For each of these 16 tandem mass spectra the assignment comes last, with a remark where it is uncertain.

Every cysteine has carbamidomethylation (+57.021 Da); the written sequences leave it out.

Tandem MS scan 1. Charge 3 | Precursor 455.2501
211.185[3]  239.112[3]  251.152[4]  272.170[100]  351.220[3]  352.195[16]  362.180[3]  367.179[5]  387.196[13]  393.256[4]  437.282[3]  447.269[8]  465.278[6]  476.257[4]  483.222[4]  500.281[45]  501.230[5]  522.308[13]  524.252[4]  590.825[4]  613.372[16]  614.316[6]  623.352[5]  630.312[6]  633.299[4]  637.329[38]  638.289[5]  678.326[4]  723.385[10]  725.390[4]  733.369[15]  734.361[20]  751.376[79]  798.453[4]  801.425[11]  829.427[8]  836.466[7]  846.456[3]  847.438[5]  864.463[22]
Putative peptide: LHTLGDNLLDPR (very high, 99%)
Theoretical neutral mass: 1362.7256 Da
Protein match: Laminin subunit beta-2 (LAMB2, P55268)
Organism: Homo sapiens
Neutral mass: 1362.728 Da
Assigned peaks:
211.185[3] [?]  239.112[3] [internal-HT]  251.152[4] [b2]  272.170[100] [y2]  351.220[3] [?]  352.195[16] [b3]  362.180[3] [?]  367.179[5] [b7-H2O(2+)]  387.196[13] [y3]  393.256[4] [?]  437.282[3] [?]  447.269[8] [b4-H2O]  465.278[6] [b4]  476.257[4] [?]  483.222[4] [?]  500.281[45] [y4]  501.230[5] [?]  522.308[13] [b5]  524.252[4] [?]  590.825[4] [?]  613.372[16] [y5]  614.316[6] [?]  623.352[5] [?]  630.312[6] [?]  633.299[4] [?]  637.329[38] [b6]  638.289[5] [?]  678.326[4] [?]  723.385[10] [?]  725.390[4] [?]  733.369[15] [b7-H2O]  734.361[20] [b7-NH3]  751.376[79] [b7]  798.453[4] [?]  801.425[11] [?]  829.427[8] [?]  836.466[7] [a8]  846.456[3] [b8-H2O]  847.438[5] [b8-NH3]  864.463[22] [b8]

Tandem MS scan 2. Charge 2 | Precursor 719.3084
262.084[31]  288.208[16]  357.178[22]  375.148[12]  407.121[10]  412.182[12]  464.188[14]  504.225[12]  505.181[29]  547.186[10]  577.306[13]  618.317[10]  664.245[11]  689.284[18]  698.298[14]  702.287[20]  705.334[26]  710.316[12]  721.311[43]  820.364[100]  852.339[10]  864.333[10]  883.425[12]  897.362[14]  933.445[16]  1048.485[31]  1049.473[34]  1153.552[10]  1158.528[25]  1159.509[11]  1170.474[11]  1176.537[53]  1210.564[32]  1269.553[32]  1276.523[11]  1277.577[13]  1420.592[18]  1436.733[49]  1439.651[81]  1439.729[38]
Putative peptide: TCQDIDECALGR (high, 90%)
Theoretical neutral mass: 1436.6024 Da
Protein match: Hemicentin-1 (HMCN1, Q96RW7)
Organism: Homo sapiens
Neutral mass: 1436.602 Da
Assigned peaks:
262.084[31] [b2]  288.208[16] [?]  357.178[22] [internal-QDI]  375.148[12] [?]  407.121[10] [?]  412.182[12] [?]  464.188[14] [?]  504.225[12] [?]  505.181[29] [b4]  547.186[10] [?]  577.306[13] [?]  618.317[10] [?]  664.245[11] [?]  689.284[18] [?]  698.298[14] [?]  702.287[20] [?]  705.334[26] [y6]  710.316[12] [precursor-H2O(2+)]  721.311[43] [?]  820.364[100] [y7]  852.339[10] [?]  864.333[10] [?]  883.425[12] [?]  897.362[14] [?]  933.445[16] [y8]  1048.485[31] [y9]  1049.473[34] [?]  1153.552[10] [?]  1158.528[25] [y10-H2O]  1159.509[11] [y10-NH3]  1170.474[11] [?]  1176.537[53] [y10]  1210.564[32] [?]  1269.553[32] [?]  1276.523[11] [?]  1277.577[13] [?]  1420.592[18] [?]  1436.733[49] [?]  1439.651[81] [?]  1439.729[38] [?]

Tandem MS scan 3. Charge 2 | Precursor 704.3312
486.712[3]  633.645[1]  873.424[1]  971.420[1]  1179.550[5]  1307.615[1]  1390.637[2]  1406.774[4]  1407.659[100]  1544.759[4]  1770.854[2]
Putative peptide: LDCETDREITR (low, 60%); or another sequence or form (low, 40%)
Neutral mass: 1406.648 Da
Assigned peaks:
486.712[3] [?]  633.645[1] [?]  873.424[1] [?]  971.420[1] [?]  1179.550[5] [y9]  1307.615[1] [?]  1390.637[2] [?]  1406.774[4] [?]  1407.659[100] [precursor]  1544.759[4] [?]  1770.854[2] [?]

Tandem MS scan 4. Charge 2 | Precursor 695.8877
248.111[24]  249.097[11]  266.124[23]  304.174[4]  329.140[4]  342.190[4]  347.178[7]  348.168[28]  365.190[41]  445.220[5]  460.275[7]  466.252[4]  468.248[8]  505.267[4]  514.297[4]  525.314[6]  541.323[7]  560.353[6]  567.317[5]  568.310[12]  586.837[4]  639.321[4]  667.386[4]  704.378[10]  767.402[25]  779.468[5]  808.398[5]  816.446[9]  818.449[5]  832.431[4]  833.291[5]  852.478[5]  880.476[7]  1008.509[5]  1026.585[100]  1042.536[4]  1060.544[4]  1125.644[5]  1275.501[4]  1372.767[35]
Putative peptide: QHVPLEQVEALK (very high, 99%)
Theoretical neutral mass: 1389.7616 Da
Protein match: Uveal autoantigen with coiled-coil domains and ankyrin repeats (UACA, Q9BZF9)
Organism: Homo sapiens
Neutral mass: 1389.761 Da
Assigned peaks:
248.111[24] [b2-H2O]  249.097[11] [b2-NH3]  266.124[23] [b2]  304.174[4] [?]  329.140[4] [?]  342.190[4] [?]  347.178[7] [b3-H2O]  348.168[28] [b3-NH3]  365.190[41] [b3]  445.220[5] [b4-NH3]  460.275[7] [y4]  466.252[4] [b8(2+)]  468.248[8] [internal-PLEQ]  505.267[4] [?]  514.297[4] [?]  525.314[6] [?]  541.323[7] [?]  560.353[6] [?]  567.317[5] [internal-PLEQV]  568.310[12] [?]  586.837[4] [?]  639.321[4] [?]  667.386[4] [?]  704.378[10] [b6]  767.402[25] [?]  779.468[5] [?]  808.398[5] [?]  816.446[9] [y7]  818.449[5] [?]  832.431[4] [b7]  833.291[5] [?]  852.478[5] [?]  880.476[7] [?]  1008.509[5] [?]  1026.585[100] [y9]  1042.536[4] [b9-H2O]  1060.544[4] [b9]  1125.644[5] [y10]  1275.501[4] [?]  1372.767[35] [?]

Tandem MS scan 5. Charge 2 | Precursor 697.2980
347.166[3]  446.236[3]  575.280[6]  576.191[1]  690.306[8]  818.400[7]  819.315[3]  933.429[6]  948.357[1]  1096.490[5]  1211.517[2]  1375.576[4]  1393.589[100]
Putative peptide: (pyro)-QADYDKDEVGDR (very high, 99%)
Theoretical neutral mass: 1392.5794 Da
Protein match: Thrombospondin-2 (THBS2, P35442)
Organism: Homo sapiens
Neutral mass: 1392.581 Da
Assigned peaks:
347.166[3] [y3]  446.236[3] [y4]  575.280[6] [y5]  576.191[1] [b5]  690.306[8] [y6]  818.400[7] [y7]  819.315[3] [b7]  933.429[6] [y8]  948.357[1] [b8]  1096.490[5] [y9]  1211.517[2] [y10]  1375.576[4] [?]  1393.589[100] [precursor]

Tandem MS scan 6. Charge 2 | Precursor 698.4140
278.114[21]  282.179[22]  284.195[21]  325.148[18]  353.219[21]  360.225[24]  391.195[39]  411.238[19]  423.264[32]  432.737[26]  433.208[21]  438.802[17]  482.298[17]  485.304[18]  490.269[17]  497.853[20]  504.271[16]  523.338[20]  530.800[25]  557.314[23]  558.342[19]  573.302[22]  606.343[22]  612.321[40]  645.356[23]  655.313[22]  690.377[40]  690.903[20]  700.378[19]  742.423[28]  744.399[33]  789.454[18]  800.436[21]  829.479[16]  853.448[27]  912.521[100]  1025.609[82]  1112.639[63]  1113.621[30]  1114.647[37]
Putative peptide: AIVSILNYVIYK (high, 90%)
Theoretical neutral mass: 1394.8173 Da
Protein match: Protein mono-ADP-ribosyltransferase PARP9 (PARP9, Q8IXQ6)
Organism: Homo sapiens
Neutral mass: 1394.813 Da
Assigned peaks:
278.114[21] [?]  282.179[22] [?]  284.195[21] [b3]  325.148[18] [?]  353.219[21] [b4-H2O]  360.225[24] [?]  391.195[39] [?]  411.238[19] [?]  423.264[32] [y3]  432.737[26] [?]  433.208[21] [?]  438.802[17] [?]  482.298[17] [?]  485.304[18] [?]  490.269[17] [internal-LNYV]  497.853[20] [?]  504.271[16] [?]  523.338[20] [?]  530.800[25] [?]  557.314[23] [?]  558.342[19] [?]  573.302[22] [?]  606.343[22] [?]  612.321[40] [?]  645.356[23] [?]  655.313[22] [?]  690.377[40] [?]  690.903[20] [?]  700.378[19] [?]  742.423[28] [?]  744.399[33] [?]  789.454[18] [?]  800.436[21] [?]  829.479[16] [?]  853.448[27] [?]  912.521[100] [y7]  1025.609[82] [y8]  1112.639[63] [y9]  1113.621[30] [?]  1114.647[37] [?]

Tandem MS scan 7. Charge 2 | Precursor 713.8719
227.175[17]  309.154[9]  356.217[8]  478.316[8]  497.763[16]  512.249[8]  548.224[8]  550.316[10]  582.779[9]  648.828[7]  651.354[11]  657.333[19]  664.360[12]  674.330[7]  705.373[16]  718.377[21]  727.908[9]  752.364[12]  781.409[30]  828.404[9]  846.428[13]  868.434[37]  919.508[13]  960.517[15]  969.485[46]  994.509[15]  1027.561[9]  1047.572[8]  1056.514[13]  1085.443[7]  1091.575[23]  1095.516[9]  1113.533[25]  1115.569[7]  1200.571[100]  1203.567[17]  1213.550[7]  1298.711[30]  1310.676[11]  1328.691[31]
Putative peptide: LLSGSTSMTFLNR (very high, 99%)
Theoretical neutral mass: 1425.7286 Da
Protein match: Hemicentin-1 (HMCN1, Q96RW7)
Organism: Homo sapiens
Neutral mass: 1425.729 Da
Assigned peaks:
227.175[17] [b2]  309.154[9] [?]  356.217[8] [?]  478.316[8] [?]  497.763[16] [?]  512.249[8] [?]  548.224[8] [?]  550.316[10] [?]  582.779[9] [?]  648.828[7] [y12-NH3(2+)]  651.354[11] [?]  657.333[19] [y12(2+)]  664.360[12] [?]  674.330[7] [?]  705.373[16] [?]  718.377[21] [?]  727.908[9] [?]  752.364[12] [?]  781.409[30] [y6]  828.404[9] [?]  846.428[13] [?]  868.434[37] [y7]  919.508[13] [?]  960.517[15] [?]  969.485[46] [y8]  994.509[15] [?]  1027.561[9] [?]  1047.572[8] [?]  1056.514[13] [y9]  1085.443[7] [?]  1091.575[23] [?]  1095.516[9] [y10-H2O]  1113.533[25] [y10]  1115.569[7] [?]  1200.571[100] [y11]  1203.567[17] [?]  1213.550[7] [?]  1298.711[30] [?]  1310.676[11] [?]  1328.691[31] [?]

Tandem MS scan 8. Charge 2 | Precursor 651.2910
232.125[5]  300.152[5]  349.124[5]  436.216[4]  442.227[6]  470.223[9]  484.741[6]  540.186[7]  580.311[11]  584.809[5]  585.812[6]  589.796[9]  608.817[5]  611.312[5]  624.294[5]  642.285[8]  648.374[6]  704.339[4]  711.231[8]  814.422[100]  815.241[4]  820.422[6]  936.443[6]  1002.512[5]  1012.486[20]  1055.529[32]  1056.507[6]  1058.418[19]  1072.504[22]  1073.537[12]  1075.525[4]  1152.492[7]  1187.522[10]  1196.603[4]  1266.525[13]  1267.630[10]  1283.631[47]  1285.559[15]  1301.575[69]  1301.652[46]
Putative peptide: NDHDGDGFISPK (high, 90%)
Theoretical neutral mass: 1300.5684 Da
Protein match: Peptidyl-prolyl cis-trans isomerase FKBP7 (FKBP7, Q9Y680)
Organism: Homo sapiens
Neutral mass: 1300.567 Da
Assigned peaks:
232.125[5] [?]  300.152[5] [?]  349.124[5] [b3-H2O]  436.216[4] [?]  442.227[6] [?]  470.223[9] [?]  484.741[6] [?]  540.186[7] [?]  580.311[11] [?]  584.809[5] [?]  585.812[6] [?]  589.796[9] [?]  608.817[5] [?]  611.312[5] [?]  624.294[5] [?]  642.285[8] [precursor-H2O(2+)]  648.374[6] [y6]  704.339[4] [?]  711.231[8] [b7]  814.422[100] [?]  815.241[4] [?]  820.422[6] [y8]  936.443[6] [?]  1002.512[5] [?]  1012.486[20] [?]  1055.529[32] [?]  1056.507[6] [?]  1058.418[19] [b10]  1072.504[22] [y10]  1073.537[12] [?]  1075.525[4] [?]  1152.492[7] [?]  1187.522[10] [y11]  1196.603[4] [?]  1266.525[13] [?]  1267.630[10] [?]  1283.631[47] [?]  1285.559[15] [?]  1301.575[69] [precursor]  1301.652[46] [?]

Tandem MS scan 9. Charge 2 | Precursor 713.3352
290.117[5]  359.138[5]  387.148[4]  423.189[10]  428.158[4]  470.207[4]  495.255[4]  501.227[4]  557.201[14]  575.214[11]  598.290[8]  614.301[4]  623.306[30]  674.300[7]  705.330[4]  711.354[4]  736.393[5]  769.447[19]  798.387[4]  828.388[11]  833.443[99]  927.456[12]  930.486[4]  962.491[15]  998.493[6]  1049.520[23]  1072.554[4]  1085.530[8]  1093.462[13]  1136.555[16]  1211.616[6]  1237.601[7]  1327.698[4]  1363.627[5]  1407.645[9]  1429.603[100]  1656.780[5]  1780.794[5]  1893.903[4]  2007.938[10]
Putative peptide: GMTSSEPISIM(ox)EK (very high, 99%)
Theoretical neutral mass: 1424.6527 Da
Protein match: Collagen alpha-1(XII) chain (COL12A1, Q99715)
Organism: Homo sapiens
Neutral mass: 1424.656 Da
Assigned peaks:
290.117[5] [b3]  359.138[5] [b4-H2O]  387.148[4] [?]  423.189[10] [y3]  428.158[4] [?]  470.207[4] [?]  495.255[4] [?]  501.227[4] [?]  557.201[14] [?]  575.214[11] [b6-H2O]  598.290[8] [?]  614.301[4] [?]  623.306[30] [y5]  674.300[7] [?]  705.330[4] [?]  711.354[4] [?]  736.393[5] [y6]  769.447[19] [y7-CH4SO]  798.387[4] [?]  828.388[11] [?]  833.443[99] [y7]  927.456[12] [?]  930.486[4] [?]  962.491[15] [y8]  998.493[6] [?]  1049.520[23] [y9]  1072.554[4] [y10-CH4SO]  1085.530[8] [?]  1093.462[13] [?]  1136.555[16] [y10]  1211.616[6] [?]  1237.601[7] [y11]  1327.698[4] [?]  1363.627[5] [?]  1407.645[9] [?]  1429.603[100] [?]  1656.780[5] [?]  1780.794[5] [?]  1893.903[4] [?]  2007.938[10] [?]

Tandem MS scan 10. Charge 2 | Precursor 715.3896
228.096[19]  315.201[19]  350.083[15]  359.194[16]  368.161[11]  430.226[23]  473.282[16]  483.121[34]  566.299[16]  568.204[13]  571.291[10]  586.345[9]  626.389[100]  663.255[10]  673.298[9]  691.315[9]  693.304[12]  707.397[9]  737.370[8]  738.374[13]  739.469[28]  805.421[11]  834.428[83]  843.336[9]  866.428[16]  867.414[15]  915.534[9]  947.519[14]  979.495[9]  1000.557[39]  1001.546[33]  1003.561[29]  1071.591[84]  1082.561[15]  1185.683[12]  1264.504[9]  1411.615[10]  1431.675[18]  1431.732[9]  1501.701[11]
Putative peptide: SSALACTLPTLPAK (high, 90%)
Theoretical neutral mass: 1428.7647 Da
Protein match: Neutrophil cytosol factor 4 (NCF4, Q15080)
Organism: Homo sapiens
Neutral mass: 1428.765 Da
Assigned peaks:
228.096[19] [b3-H2O]  315.201[19] [y3]  350.083[15] [?]  359.194[16] [b4]  368.161[11] [?]  430.226[23] [b5]  473.282[16] [?]  483.121[34] [?]  566.299[16] [?]  568.204[13] [?]  571.291[10] [?]  586.345[9] [?]  626.389[100] [y6]  663.255[10] [?]  673.298[9] [b7-H2O]  691.315[9] [b7]  693.304[12] [?]  707.397[9] [?]  737.370[8] [?]  738.374[13] [?]  739.469[28] [y7]  805.421[11] [?]  834.428[83] [?]  843.336[9] [?]  866.428[16] [?]  867.414[15] [?]  915.534[9] [?]  947.519[14] [?]  979.495[9] [?]  1000.557[39] [y9]  1001.546[33] [?]  1003.561[29] [?]  1071.591[84] [y10]  1082.561[15] [?]  1185.683[12] [?]  1264.504[9] [?]  1411.615[10] [?]  1431.675[18] [?]  1431.732[9] [?]  1501.701[11] [?]

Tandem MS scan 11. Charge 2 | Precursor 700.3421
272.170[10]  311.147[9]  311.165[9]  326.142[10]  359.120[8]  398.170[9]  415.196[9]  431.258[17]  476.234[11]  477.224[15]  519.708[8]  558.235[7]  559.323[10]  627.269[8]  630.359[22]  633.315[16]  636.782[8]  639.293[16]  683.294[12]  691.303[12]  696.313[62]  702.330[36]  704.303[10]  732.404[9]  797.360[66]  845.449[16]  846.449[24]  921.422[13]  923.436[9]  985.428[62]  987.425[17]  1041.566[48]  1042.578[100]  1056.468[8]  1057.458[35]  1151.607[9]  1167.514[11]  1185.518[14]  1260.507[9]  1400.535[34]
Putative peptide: DDQPVNTAQGNLK (high, 90%)
Theoretical neutral mass: 1398.6739 Da
Protein match: Hemicentin-1 (HMCN1, Q96RW7)
Organism: Homo sapiens
Neutral mass: 1398.670 Da
Assigned peaks:
272.170[10] [?]  311.147[9] [?]  311.165[9] [?]  326.142[10] [?]  359.120[8] [b3]  398.170[9] [?]  415.196[9] [?]  431.258[17] [y4]  476.234[11] [?]  477.224[15] [?]  519.708[8] [?]  558.235[7] [?]  559.323[10] [y5]  627.269[8] [?]  630.359[22] [y6]  633.315[16] [?]  636.782[8] [?]  639.293[16] [?]  683.294[12] [?]  691.303[12] [?]  696.313[62] [?]  702.330[36] [?]  704.303[10] [?]  732.404[9] [?]  797.360[66] [?]  845.449[16] [y8]  846.449[24] [?]  921.422[13] [?]  923.436[9] [?]  985.428[62] [?]  987.425[17] [?]  1041.566[48] [y10]  1042.578[100] [?]  1056.468[8] [?]  1057.458[35] [?]  1151.607[9] [y11-H2O]  1167.514[11] [?]  1185.518[14] [?]  1260.507[9] [?]  1400.535[34] [?]

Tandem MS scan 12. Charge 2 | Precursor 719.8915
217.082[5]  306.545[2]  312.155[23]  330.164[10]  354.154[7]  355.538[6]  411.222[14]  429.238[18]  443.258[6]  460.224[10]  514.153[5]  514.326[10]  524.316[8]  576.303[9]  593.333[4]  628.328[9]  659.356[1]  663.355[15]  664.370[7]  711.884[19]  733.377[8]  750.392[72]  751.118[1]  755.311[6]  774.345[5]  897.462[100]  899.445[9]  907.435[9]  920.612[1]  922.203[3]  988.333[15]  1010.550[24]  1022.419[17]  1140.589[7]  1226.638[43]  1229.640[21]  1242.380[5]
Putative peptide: VLSEIFSPMLFR (high, 90%)
Theoretical neutral mass: 1437.7690 Da
Protein match: Phosphatidylinositol 3-kinase regulatory subunit alpha (PIK3R1, P27986)
Organism: Homo sapiens
Neutral mass: 1437.768 Da
Assigned peaks:
217.082[5] [internal-SE]  306.545[2] [?]  312.155[23] [internal-LSE-H2O]  330.164[10] [internal-LSE]  354.154[7] [?]  355.538[6] [?]  411.222[14] [b4-H2O]  429.238[18] [b4]  443.258[6] [?]  460.224[10] [?]  514.153[5] [?]  514.326[10] [?]  524.316[8] [b5-H2O]  576.303[9] [?]  593.333[4] [?]  628.328[9] [?]  659.356[1] [?]  663.355[15] [y5]  664.370[7] [?]  711.884[19] [?]  733.377[8] [y6-NH3]  750.392[72] [y6]  751.118[1] [?]  755.311[6] [?]  774.345[5] [?]  897.462[100] [y7]  899.445[9] [?]  907.435[9] [?]  920.612[1] [?]  922.203[3] [?]  988.333[15] [?]  1010.550[24] [y8]  1022.419[17] [?]  1140.589[7] [?]  1226.638[43] [y10]  1229.640[21] [?]  1242.380[5] [?]

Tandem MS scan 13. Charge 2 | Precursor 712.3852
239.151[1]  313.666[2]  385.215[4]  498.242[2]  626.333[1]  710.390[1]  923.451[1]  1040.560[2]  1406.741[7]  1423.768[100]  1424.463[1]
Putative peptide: RVEPGSPAEAAALR (low, 60%); or another sequence or form (low, 40%)
Neutral mass: 1422.756 Da
Assigned peaks:
239.151[1] [b2-NH3]  313.666[2] [?]  385.215[4] [b3]  498.242[2] [?]  626.333[1] [b6]  710.390[1] [?]  923.451[1] [b9]  1040.560[2] [?]  1406.741[7] [?]  1423.768[100] [precursor]  1424.463[1] [?]

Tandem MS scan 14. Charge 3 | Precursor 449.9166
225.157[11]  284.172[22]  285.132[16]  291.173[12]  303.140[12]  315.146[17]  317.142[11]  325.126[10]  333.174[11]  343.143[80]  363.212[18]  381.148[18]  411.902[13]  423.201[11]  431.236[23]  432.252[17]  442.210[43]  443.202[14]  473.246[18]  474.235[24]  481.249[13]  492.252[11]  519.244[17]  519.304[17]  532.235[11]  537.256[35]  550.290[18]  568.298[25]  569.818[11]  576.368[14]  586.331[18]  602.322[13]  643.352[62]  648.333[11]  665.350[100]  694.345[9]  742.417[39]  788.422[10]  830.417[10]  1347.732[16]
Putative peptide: VLEEPPVVYFR (low, 40%); or VLCTRGTSPKTK (very low, 10%); or another sequence or form (low, 50%)
The evidence is split between these peptides.
Neutral mass: 1346.728 Da
Assigned peaks for the first candidate:
225.157[11] [?]  284.172[22] [?]  285.132[16] [?]  291.173[12] [?]  303.140[12] [?]  315.146[17] [?]  317.142[11] [?]  325.126[10] [?]  333.174[11] [?]  343.143[80] [?]  363.212[18] [?]  381.148[18] [?]  411.902[13] [?]  423.201[11] [?]  431.236[23] [?]  432.252[17] [?]  442.210[43] [?]  443.202[14] [?]  473.246[18] [?]  474.235[24] [?]  481.249[13] [?]  492.252[11] [?]  519.244[17] [?]  519.304[17] [?]  532.235[11] [?]  537.256[35] [?]  550.290[18] [b5-H2O]  568.298[25] [b5]  569.818[11] [?]  576.368[14] [?]  586.331[18] [?]  602.322[13] [?]  643.352[62] [?]  648.333[11] [?]  665.350[100] [b6]  694.345[9] [?]  742.417[39] [?]  788.422[10] [?]  830.417[10] [?]  1347.732[16] [precursor]

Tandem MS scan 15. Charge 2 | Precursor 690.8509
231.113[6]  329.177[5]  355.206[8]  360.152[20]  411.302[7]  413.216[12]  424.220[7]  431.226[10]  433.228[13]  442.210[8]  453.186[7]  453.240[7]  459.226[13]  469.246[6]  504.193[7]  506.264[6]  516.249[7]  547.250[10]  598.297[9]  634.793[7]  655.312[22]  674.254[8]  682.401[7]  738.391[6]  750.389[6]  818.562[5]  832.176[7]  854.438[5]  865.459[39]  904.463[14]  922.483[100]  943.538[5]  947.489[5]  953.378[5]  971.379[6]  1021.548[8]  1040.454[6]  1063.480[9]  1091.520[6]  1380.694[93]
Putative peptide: IMDVGQSYVVNR (high, 90%)
Theoretical neutral mass: 1379.6867 Da
Protein match: 6-phosphofructo-2-kinase/fructose-2,6-bisphosphatase 4 (PFKFB4, Q16877)
Organism: Homo sapiens
Neutral mass: 1379.687 Da
Assigned peaks:
231.113[6] [?]  329.177[5] [?]  355.206[8] [?]  360.152[20] [b3]  411.302[7] [?]  413.216[12] [?]  424.220[7] [y7-H2O(2+)]  431.226[10] [?]  433.228[13] [y7(2+)]  442.210[8] [?]  453.186[7] [?]  453.240[7] [?]  459.226[13] [b4]  469.246[6] [?]  504.193[7] [?]  506.264[6] [?]  516.249[7] [b5]  547.250[10] [?]  598.297[9] [?]  634.793[7] [?]  655.312[22] [?]  674.254[8] [?]  682.401[7] [?]  738.391[6] [?]  750.389[6] [?]  818.562[5] [?]  832.176[7] [?]  854.438[5] [?]  865.459[39] [y7]  904.463[14] [y8-H2O]  922.483[100] [y8]  943.538[5] [?]  947.489[5] [?]  953.378[5] [?]  971.379[6] [?]  1021.548[8] [y9]  1040.454[6] [?]  1063.480[9] [?]  1091.520[6] [?]  1380.694[93] [precursor]

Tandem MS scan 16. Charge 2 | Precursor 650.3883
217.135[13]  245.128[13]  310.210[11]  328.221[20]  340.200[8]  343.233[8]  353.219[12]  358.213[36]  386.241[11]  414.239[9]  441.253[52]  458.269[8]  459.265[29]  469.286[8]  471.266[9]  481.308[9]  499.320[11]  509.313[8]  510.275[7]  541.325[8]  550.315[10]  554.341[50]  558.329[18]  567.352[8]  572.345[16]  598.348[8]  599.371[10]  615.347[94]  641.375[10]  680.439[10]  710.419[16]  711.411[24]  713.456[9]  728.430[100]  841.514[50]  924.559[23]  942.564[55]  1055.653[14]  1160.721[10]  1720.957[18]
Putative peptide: VKASSVGVLSPQK (high, 90%)
Theoretical neutral mass: 1298.7558 Da
Protein match: HMG domain-containing protein 4 (HMGXB4, Q9UGU5)
Organism: Homo sapiens
Neutral mass: 1298.762 Da
Assigned peaks:
217.135[13] [?]  245.128[13] [?]  310.210[11] [?]  328.221[20] [?]  340.200[8] [?]  343.233[8] [?]  353.219[12] [?]  358.213[36] [?]  386.241[11] [b4]  414.239[9] [?]  441.253[52] [y4-H2O]  458.269[8] [?]  459.265[29] [y4]  469.286[8] [?]  471.266[9] [?]  481.308[9] [?]  499.320[11] [?]  509.313[8] [?]  510.275[7] [?]  541.325[8] [?]  550.315[10] [?]  554.341[50] [?]  558.329[18] [?]  567.352[8] [?]  572.345[16] [b6]  598.348[8] [?]  599.371[10] [?]  615.347[94] [?]  641.375[10] [precursor-H2O(2+)]  680.439[10] [?]  710.419[16] [b8-H2O]  711.411[24] [b8-NH3]  713.456[9] [?]  728.430[100] [b8]  841.514[50] [b9]  924.559[23] [?]  942.564[55] [?]  1055.653[14] [?]  1160.721[10] [?]  1720.957[18] [?]

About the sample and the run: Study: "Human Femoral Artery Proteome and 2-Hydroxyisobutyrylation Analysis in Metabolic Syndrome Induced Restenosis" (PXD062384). The sample was sourced from Homo sapiens. The peptides result from digestion with trypsin. The measurements were made on timsTOF Pro. Charge deconvolution was applied to those fragments whose charge was readable.